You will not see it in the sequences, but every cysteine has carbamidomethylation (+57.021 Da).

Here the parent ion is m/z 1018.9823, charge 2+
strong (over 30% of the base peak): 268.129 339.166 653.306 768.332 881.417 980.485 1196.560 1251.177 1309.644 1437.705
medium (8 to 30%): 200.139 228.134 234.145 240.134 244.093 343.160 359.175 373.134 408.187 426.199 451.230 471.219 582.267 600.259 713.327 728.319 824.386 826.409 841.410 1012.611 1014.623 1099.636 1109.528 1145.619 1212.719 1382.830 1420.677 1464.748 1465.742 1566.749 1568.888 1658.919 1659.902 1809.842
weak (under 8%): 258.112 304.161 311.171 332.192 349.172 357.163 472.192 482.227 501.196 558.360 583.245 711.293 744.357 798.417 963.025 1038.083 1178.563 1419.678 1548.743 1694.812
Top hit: NLDQEQLSQ[+0.9840]VLDAMFER
P(correct): 0.99
Modified residues: deamidation on Q9; Formula: C86H137N23O32S; Theoretical neutral mass: 2035.9521 Da; Cleavages seen: 14 of 16; Source protein: cAMP-dependent protein kinase type II-alpha regulatory subunit (PRKAR2A, P13861); Taxon: Homo sapiens; Neutral mass: 2035.950 Da; Order not shown by the fragments: N1-L2, E16-R17
Ion assignments: 1196.560 is y10 | 1309.644 is y11 | 881.417 is y7 | 653.306 is y5 | 768.332 is y6 | 1437.705 is y12 | 980.485 is y8 | 1109.528 is y9 | 1566.749 is y13 | 228.134 is b2 | 200.139 is a2 | 451.230 is y3 | 582.267 is y4 | 600.259 is b5 | 1420.677 is y12-NH3 | 343.160 is b3 | 728.319 is b6 | 1809.842 is y15 | 471.219 is b4 | 244.093 is internal DQ | 841.410 is b7 | 824.386 is b7-NH3 | 373.134 is internal DQE | 1694.812 is y14 | 304.161 is y2 | 1419.678 is y12-H2O | 1548.743 is y13-H2O | 501.196 is internal DQEQ | 711.293 is b6-NH3

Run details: Sample from Homo sapiens. Conditions of this sample: run type: fraction series; material: cell lysate tryptic digest; method: 2D SCX-RP UHPLC-MS/MS, long gradients; fraction: SCX 20 mM salt step. Cleavage enzyme: trypsin. Fragmentation mode: HCD.